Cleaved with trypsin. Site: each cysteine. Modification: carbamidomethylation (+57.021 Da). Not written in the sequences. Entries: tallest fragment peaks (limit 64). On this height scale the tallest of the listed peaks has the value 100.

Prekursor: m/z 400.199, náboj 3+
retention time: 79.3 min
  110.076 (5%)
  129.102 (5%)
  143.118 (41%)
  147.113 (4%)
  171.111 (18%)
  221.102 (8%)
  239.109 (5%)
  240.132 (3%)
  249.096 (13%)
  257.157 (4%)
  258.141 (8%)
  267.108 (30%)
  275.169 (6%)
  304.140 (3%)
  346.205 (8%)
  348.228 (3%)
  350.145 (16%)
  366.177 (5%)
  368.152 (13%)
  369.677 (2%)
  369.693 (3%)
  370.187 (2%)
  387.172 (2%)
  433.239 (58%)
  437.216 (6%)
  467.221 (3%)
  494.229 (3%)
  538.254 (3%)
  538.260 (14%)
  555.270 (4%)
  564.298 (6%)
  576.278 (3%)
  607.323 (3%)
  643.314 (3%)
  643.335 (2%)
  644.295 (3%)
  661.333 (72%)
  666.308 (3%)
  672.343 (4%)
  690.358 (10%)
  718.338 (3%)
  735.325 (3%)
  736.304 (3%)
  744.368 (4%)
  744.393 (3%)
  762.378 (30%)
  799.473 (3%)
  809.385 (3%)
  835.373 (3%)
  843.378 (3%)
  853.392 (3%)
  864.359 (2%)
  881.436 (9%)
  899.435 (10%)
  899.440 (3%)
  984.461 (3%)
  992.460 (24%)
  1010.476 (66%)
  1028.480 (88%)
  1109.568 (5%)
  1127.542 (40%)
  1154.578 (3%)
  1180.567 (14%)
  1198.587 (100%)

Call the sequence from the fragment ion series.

In neutral form, the 3+ precursor at m/z 400.199 has a mass of 1197.575 Da.

y series | from C-terminus | start H2O + H+ (19.018):
y1 147.113: +128.095 = K
y2 275.169: +128.056 = Q
y3 346.205: +71.036 = A
y4 433.239: +87.034 = S
y6 661.333: +228.094 = a gap that could be D + L/I, or E + V, or M + P, or N + N
y7 762.378: +101.045 = T
y8 899.440: +137.062 = H
y9 1028.480: +129.040 = E
y10 1127.542: +99.062 = V
Remaining mass between the last y ion and MH+: 71.04 = A

In the b series, reading runs from the N-terminus and begins at a proton (1.007):
b2 171.111: +170.104 = a gap that could be A + V, or G + L/I
b4 437.216: +266.105 = a gap that could be E + H
b5 538.260: +101.044 = T
b 853.392: +315.132 = a gap that could be E + W
Gap from the last b ion to MH+ - H2O: 327.18 = a stretch of undetermined residues

Sequence with mass gaps: AVEHT[228.094 Da]SAQK.

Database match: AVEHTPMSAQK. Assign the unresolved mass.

PM accounts for the 228.094 gap (calc. 228.093).
Whole peptide: calculated 1197.581 Da, measured 1197.575.

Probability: 99%
Explained peaks:
- precursor, 1198.587
- y9, 1028.480
- y6, 661.333
- y9-H2O, 1010.476
- y4, 433.239
- a2, 143.118
- y10, 1127.542
- y7, 762.378
- int EH, 267.108
- b2, 171.111
- int EHT-H2O, 350.145
- b5, 538.260
- int EHT, 368.152
- int EH-H2O, 249.096
- y8-H2O, 881.436
- y2-NH3, 258.141
- y3, 346.205
- b4, 437.216
- y2, 275.169
- y1-H2O, 129.102
- int VEH, 366.177
- y10-H2O²⁺, 555.270
- y7-H2O, 744.368
- y1, 147.113
- y8, 899.440
- y6-H2O, 643.314
- b8-H2O, 835.373
- b8, 853.392
- int VEHT, 467.221
- int PMSA, 387.172